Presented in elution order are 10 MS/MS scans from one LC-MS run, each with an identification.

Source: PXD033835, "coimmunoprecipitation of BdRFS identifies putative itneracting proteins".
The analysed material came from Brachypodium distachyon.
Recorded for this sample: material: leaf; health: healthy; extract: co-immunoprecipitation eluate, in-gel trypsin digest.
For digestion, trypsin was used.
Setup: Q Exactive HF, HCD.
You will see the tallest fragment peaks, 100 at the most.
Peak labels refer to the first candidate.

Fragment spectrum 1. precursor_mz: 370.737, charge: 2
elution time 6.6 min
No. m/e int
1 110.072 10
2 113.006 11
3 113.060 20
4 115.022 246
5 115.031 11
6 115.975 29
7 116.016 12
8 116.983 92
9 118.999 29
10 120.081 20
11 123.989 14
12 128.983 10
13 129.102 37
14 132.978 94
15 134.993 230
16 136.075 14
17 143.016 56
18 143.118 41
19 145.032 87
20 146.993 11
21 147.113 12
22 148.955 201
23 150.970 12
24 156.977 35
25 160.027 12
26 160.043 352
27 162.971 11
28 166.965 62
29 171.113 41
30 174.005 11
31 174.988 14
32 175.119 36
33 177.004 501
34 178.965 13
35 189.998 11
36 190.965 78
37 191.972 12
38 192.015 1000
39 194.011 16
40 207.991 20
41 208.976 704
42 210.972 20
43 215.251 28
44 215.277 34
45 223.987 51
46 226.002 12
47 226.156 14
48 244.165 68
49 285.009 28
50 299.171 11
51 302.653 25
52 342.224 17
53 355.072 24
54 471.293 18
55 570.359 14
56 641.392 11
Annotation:
244.165 y2
171.113 b2
143.118 a2
129.102 y1-18
471.293 y5
226.156 y2-18
570.359 y6
147.113 y1
641.392 y7
Putative peptide: VAVAGVPK (90%)
Mods: none; Chemical formula: C34H61N9O9; Backbone bonds with an ion: 5 of 7

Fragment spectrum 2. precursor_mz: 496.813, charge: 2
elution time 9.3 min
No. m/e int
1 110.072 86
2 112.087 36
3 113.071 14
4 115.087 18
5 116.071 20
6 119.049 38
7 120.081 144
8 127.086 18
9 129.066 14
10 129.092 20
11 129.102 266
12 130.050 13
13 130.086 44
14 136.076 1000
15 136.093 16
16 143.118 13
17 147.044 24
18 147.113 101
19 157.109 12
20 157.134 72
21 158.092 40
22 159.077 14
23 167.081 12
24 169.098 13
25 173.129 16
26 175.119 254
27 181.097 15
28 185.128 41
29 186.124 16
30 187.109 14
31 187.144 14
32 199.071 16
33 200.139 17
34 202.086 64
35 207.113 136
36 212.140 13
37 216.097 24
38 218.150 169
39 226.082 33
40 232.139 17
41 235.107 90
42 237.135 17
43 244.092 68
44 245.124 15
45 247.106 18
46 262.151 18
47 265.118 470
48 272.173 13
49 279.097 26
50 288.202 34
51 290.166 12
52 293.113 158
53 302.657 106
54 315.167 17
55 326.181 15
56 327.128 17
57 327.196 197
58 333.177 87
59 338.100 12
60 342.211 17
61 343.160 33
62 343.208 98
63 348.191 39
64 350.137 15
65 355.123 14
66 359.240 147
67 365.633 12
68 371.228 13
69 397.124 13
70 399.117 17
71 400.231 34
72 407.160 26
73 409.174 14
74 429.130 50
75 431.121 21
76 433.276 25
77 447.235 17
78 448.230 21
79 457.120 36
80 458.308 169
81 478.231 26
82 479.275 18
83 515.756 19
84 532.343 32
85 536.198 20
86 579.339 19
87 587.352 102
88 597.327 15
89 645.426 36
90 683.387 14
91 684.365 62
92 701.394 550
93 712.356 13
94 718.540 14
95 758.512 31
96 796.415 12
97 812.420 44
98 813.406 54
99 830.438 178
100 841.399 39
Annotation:
129.102 y1-18
120.081 F immonium
207.113 a2
147.113 y1
235.107 b2
130.086 y1-17
348.191 b3
645.426 y6
532.343 y5
758.512 y7
433.276 y4
Putative peptide: SFLIVGTKK (90%)
Mods: none; Chemical formula: C47H81N11O12; Backbone bonds with an ion: 5 of 8
Likely co-fragmented peptide: YENEVALR, charge 2, m/z 497.25; its peaks: y1 175.119, y2 288.202, b2 293.113, y3 359.240, y4 458.308, b4 536.198, y5 587.352, y6 701.394, y7 830.438

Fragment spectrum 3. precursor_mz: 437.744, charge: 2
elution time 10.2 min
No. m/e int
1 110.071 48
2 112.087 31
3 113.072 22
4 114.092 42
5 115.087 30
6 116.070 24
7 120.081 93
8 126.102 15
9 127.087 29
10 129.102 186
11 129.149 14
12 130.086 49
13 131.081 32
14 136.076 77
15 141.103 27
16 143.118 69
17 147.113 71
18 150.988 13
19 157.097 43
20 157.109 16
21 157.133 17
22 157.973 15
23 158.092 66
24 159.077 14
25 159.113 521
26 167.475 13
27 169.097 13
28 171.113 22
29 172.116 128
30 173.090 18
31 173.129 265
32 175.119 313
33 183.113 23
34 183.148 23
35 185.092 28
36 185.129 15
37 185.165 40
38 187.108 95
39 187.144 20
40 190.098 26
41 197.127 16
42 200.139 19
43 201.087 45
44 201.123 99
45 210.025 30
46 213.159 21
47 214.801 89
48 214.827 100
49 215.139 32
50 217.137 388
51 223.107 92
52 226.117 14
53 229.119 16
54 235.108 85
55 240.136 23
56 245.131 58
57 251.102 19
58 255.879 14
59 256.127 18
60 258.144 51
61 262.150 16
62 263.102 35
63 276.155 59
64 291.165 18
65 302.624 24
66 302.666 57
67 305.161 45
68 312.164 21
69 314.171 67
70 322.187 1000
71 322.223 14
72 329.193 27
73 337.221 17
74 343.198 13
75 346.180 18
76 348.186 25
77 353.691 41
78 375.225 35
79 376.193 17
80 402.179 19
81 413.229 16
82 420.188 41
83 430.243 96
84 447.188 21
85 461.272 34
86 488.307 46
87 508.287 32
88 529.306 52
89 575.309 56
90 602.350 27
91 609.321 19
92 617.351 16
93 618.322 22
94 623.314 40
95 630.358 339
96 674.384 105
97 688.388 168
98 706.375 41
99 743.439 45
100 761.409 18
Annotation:
217.137 a2
630.358 y6
175.119 y1
430.243 y4
158.092 y1-17
245.131 b2
529.306 y5
258.144 internal-VTG
743.439 y7
112.087 R-17 immonium
329.193 y3
240.136 internal-VTG-18
312.164 y3-17
346.180 b3
256.127 internal-TGP
157.109 y1-18
Putative peptide: MITVTGPR (98%)
Mods: none; Chemical formula: C37H67N11O11S; Backbone bonds with an ion: 6 of 7

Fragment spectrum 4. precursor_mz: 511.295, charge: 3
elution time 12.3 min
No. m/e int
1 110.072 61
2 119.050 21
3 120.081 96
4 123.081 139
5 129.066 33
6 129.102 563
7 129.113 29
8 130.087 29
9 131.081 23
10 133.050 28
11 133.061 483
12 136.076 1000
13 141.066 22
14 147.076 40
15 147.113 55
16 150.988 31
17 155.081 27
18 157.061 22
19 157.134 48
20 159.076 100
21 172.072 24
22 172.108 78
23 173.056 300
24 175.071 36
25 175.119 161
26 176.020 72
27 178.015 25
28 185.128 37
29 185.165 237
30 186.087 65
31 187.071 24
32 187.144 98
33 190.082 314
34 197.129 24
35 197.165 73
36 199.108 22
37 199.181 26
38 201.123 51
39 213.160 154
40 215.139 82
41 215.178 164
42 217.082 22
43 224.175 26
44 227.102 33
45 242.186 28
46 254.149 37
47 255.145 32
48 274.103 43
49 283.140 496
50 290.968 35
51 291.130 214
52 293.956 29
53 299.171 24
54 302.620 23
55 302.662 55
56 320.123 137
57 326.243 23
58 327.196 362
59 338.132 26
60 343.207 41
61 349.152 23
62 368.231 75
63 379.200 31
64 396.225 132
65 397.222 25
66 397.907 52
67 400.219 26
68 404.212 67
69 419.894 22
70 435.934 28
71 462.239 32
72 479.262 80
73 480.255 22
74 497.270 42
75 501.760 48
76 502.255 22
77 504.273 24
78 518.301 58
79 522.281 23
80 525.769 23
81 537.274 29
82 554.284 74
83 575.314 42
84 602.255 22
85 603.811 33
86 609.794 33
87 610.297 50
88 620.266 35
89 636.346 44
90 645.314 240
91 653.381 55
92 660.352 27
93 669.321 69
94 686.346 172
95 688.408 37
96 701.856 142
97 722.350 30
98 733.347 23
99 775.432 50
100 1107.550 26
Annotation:
185.165 a2
175.119 y1
213.160 b2
172.108 y3-17(2+)
554.284 y12(2+)
518.301 y5
775.432 y8
343.207 y3-17
688.408 y7
603.811 y13(2+)
129.113 R immonium
660.352 y14(2+)
1107.550 y12
522.281 y12-64(2+)
525.769 y11(2+)
326.243 b3
Putative peptide: VIIVGAGM[Oxidation]SGISAGKR (90%)
Mods: oxidation on M8; Chemical formula: C65H118N20O20S; Backbone bonds with an ion: 8 of 15

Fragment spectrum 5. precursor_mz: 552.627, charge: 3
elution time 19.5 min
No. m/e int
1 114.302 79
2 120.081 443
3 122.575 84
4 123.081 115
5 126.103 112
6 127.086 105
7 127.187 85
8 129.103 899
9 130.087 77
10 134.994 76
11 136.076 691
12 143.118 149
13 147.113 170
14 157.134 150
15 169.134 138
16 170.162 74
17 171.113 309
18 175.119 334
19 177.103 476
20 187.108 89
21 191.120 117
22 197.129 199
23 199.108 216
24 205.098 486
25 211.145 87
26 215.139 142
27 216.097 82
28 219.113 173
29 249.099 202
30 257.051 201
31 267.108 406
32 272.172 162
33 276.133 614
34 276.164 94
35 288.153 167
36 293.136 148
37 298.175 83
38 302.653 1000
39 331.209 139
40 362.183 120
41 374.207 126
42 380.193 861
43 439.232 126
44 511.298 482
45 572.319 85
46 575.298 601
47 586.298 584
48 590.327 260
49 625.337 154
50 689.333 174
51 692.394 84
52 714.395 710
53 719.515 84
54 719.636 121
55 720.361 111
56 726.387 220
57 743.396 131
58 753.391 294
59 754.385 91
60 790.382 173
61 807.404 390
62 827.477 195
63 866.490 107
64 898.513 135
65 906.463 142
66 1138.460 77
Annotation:
380.193 b3
136.076 Y immonium
575.298 y5
511.298 y5-64
267.108 b2
175.119 y1
753.391 b6
590.327 b5
726.387 y7-64
249.099 b2-18
689.333 y6
790.382 y7
288.153 y5(2+)
625.337 y6-64
331.209 y3
374.207 internal-PIY
362.183 b3-18
866.490 b7
572.319 b5-18
Putative peptide: EHIPIYITNPM[Oxidation]VGR (99%)
Mods: oxidation on M11; Chemical formula: C74H118N20O21S; Backbone bonds with an ion: 9 of 13
Likely co-fragmented peptide: GFAIKFYTR, charge 2, m/z 551.81; its peaks: b2 205.098, b3 276.133, y2 276.164, y3 439.232, y4 586.298, y5 714.395, y6 827.477, y7 898.513

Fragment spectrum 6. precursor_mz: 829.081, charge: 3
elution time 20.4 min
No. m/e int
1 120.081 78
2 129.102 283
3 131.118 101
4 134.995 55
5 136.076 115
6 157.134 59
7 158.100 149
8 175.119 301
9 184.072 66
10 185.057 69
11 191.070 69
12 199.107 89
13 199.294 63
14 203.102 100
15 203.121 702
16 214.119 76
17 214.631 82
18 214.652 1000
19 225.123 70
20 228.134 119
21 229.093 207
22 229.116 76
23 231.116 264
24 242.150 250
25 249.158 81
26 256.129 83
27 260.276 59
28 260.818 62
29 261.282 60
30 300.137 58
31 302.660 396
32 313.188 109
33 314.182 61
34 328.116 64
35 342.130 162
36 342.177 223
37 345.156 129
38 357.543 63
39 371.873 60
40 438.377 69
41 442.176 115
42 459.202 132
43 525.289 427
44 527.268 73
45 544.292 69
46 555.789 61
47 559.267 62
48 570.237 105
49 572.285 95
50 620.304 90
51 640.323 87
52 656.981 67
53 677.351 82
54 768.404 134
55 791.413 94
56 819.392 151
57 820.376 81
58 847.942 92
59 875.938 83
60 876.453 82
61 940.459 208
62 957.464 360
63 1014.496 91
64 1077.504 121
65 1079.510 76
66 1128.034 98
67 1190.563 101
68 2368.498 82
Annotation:
203.121 a2
525.289 y5
957.464 y17(2+)
175.119 y1
231.116 b2
342.177 internal-NNI
940.459 y9
819.392 y15(2+)
768.404 y7
459.202 b4
345.156 b3
1077.504 y10
136.076 Y immonium
442.176 b4-17
1128.034 y20(2+)
572.285 b5
640.323 y6
875.938 y16(2+)
120.081 F immonium
214.119 internal-GGV
544.292 a5
314.182 y3-17
Putative peptide: MVNNIYLNFDALHGDKDHGGVR (99%)
Mods: none; Chemical formula: C108H165N33O33S; Backbone bonds with an ion: 12 of 21

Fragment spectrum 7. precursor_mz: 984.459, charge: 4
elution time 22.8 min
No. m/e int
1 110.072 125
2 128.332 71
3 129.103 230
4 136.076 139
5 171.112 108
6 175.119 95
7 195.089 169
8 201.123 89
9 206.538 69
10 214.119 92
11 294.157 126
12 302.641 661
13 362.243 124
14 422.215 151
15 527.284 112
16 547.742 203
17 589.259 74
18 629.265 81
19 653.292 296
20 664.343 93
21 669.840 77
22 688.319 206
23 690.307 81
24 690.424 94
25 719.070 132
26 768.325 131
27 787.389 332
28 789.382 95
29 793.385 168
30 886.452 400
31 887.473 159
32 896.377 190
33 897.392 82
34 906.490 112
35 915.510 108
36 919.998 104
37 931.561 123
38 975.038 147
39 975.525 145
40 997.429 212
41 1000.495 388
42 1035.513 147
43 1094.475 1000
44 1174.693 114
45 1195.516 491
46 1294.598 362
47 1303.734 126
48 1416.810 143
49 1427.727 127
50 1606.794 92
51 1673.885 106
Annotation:
1094.475 y10
1195.516 y11
886.452 b8
1000.495 b9
1294.598 y12
787.389 b7
653.292 y5
997.429 y9
688.319 b6
547.742 y10(2+)
896.377 y8
136.076 Y immonium
768.325 y6
1427.727 b14
527.284 internal-PTTGAV
171.112 internal-AV
175.119 y1
214.119 internal-VN
201.123 internal-TV
669.840 b13-18(2+)
589.259 y11-18(2+)
Putative peptide: KEDTDVVVNPTTGAVDEYGYSAETVVTPTGADGEYER (90%)
Mods: none; Chemical formula: C168H256N42O67; Backbone bonds with an ion: 13 of 36
Likely co-fragmented peptide: HGVQELEIELQSQLSKK, charge 2, m/z 983.54; its peaks: b2 195.089, b3 294.157, y3 362.243, b4 422.215, b6 664.343, b7 793.385, y8 931.561, b9 1035.513

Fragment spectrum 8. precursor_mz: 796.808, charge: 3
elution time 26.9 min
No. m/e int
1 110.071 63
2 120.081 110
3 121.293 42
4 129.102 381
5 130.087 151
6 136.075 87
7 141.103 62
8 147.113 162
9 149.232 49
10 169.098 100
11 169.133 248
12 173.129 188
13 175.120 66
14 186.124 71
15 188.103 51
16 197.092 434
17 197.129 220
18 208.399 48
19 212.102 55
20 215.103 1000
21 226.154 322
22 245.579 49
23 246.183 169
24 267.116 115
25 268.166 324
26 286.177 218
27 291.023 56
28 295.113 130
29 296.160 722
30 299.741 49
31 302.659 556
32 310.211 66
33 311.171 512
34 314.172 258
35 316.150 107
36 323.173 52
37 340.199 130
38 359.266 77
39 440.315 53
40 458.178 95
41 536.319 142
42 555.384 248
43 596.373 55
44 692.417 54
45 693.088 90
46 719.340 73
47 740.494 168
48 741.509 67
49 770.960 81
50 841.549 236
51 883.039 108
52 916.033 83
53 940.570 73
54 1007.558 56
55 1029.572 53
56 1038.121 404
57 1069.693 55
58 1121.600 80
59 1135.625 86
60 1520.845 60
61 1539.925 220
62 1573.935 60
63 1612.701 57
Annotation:
215.103 b2
296.160 b3-18
311.171 internal-PVN
197.092 b2-18
1038.121 y19(2+)
129.102 y1-18
226.154 internal-PK
314.172 b3
555.384 y5
169.133 internal-VP-28
841.549 y8
1539.925 y14
197.129 internal-VP
286.177 a3
246.183 y2
147.113 y1
130.087 y1-17
536.319 internal-PVNPK
340.199 internal-NPK
120.081 F immonium
883.039 y16(2+)
359.266 y3
186.124 internal-GK
310.211 internal-PVI
212.102 internal-NP
692.417 y19(3+)
Putative peptide: [Acetyl]-ATVPVNPKPFLNNLTGKPVIVK (90%)
Mods: acetylation on the N-terminus; Chemical formula: C112H186N28O29; Backbone bonds with an ion: 9 of 21

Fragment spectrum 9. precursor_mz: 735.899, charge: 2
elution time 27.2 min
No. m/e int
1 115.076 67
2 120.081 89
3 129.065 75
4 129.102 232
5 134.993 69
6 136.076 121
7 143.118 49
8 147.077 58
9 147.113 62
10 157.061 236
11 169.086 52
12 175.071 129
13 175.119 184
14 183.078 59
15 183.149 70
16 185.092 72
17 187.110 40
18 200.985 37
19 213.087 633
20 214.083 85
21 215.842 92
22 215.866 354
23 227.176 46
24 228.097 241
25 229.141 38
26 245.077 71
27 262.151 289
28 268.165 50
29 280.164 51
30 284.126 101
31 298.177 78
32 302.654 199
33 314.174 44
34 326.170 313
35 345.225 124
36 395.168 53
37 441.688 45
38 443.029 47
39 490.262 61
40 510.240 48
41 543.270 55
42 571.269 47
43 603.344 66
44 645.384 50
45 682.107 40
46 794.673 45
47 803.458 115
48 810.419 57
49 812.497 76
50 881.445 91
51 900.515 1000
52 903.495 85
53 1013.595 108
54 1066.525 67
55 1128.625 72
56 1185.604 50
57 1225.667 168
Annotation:
900.515 y8
326.170 internal-PDL
262.151 y2
228.097 b3-18
157.061 b2-18
175.119 y1
1225.667 y11
175.071 b2
803.458 y7
1013.595 y9
284.126 internal-APD
298.177 internal-LPS
1128.625 y10
603.344 y5
490.262 y4
147.077 a2
280.164 internal-LPS-18
571.269 b6
Putative peptide: SSAPDLPSLLLDSR (99%)
Mods: none; Chemical formula: C63H107N17O23; Backbone bonds with an ion: 10 of 13

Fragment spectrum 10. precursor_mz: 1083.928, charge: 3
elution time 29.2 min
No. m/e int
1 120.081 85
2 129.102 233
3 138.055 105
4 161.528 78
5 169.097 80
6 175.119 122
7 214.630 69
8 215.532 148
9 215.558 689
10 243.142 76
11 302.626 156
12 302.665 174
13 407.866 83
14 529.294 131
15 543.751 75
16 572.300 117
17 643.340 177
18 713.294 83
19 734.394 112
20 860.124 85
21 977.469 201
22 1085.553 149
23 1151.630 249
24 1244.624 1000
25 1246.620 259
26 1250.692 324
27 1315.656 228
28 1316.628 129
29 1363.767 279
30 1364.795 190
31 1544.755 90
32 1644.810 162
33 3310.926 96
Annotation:
1244.624 y12
1250.692 b13
1363.767 b14
1151.630 b12
1315.656 y13
977.469 y9
1644.810 y16
175.119 y1
734.394 y6
169.097 b2-17
243.142 b3
Putative peptide: KGGPGITQADLLVINKTDLAPAVGADLSVMER (90%)
Mods: none; Chemical formula: C141H241N39O46S; Backbone bonds with an ion: 10 of 31